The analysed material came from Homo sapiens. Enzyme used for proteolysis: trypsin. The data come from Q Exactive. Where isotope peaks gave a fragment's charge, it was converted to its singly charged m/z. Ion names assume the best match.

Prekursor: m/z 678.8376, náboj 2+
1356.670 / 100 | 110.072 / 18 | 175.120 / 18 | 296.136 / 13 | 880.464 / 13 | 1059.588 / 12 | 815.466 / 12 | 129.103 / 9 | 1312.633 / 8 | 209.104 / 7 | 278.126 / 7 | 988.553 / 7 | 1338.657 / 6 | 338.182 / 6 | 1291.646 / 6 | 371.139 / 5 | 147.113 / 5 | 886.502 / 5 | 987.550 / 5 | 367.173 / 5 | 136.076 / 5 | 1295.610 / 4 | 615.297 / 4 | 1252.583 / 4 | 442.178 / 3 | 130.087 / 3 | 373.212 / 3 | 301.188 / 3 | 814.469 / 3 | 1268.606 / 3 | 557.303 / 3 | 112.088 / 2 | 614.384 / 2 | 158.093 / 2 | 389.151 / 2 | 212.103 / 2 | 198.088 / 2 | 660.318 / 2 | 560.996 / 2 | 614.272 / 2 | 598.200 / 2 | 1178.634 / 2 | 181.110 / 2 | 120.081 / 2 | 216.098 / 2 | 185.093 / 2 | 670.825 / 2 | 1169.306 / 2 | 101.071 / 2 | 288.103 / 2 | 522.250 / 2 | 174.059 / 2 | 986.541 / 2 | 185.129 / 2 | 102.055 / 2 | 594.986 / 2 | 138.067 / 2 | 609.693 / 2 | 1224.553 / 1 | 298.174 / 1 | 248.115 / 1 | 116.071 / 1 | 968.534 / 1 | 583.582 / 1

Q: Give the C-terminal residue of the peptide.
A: R = arginine.

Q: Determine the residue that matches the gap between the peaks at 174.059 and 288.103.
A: Gap: 114.044 | Match: asparagine (N) | Residue mass: 114.043

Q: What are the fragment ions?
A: immonium R-NH3 at 112.088; y1-NH3 at 158.093; b1 at 174.059; y1 at 175.120; b2 at 288.103; b3-H2O at 371.139; b3 at 389.151; b4-H2O at 442.178; y5 at 557.303; y8-NH3 at 880.464; y9 at 968.534; precursor at 1356.670

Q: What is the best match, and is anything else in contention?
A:
1. (+42.01)-MNTAPSRPSPTR 99%

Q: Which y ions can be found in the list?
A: y1, y5 and y9.

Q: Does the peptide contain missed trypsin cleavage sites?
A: No, none.

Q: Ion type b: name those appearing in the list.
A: b1, b2 and b3.